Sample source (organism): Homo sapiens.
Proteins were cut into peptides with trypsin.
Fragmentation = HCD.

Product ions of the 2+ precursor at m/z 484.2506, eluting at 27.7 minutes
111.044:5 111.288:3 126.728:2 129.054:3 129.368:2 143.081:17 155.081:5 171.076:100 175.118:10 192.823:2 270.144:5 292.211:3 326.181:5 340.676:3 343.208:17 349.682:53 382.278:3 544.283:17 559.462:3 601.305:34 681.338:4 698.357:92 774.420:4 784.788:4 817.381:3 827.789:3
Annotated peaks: 175.118 -> y1 +R | 343.208 -> y3 +PA | 544.283 -> y5 +SN | 601.305 -> y6 +G | 698.357 -> y7 +P | 349.682 -> y7++ | 171.076 -> b1 +[Acetyl]-Q | 270.144 -> b2 +V | 326.181 -> y3-NH3 | 340.676 -> y7-H2O++ | 143.081 -> a1 | 155.081 -> int. PG
Likeliest peptide: [Acetyl]-QVPGSNPAR
Posterior probability: 0.99
Runners-up: none close
Mods: acetylation on the N-terminus | Calculated monoisotopic mass: 966.4883 Da | Matched intensity: 89% | From protein: Melanoma-associated antigen 4 (MAGEA4, P43358) | Position in protein: 261-269 | Taxon: Homo sapiens | Measured neutral mass: 966.487 Da | Residues the ladder does not order: S5-N6, P7-A8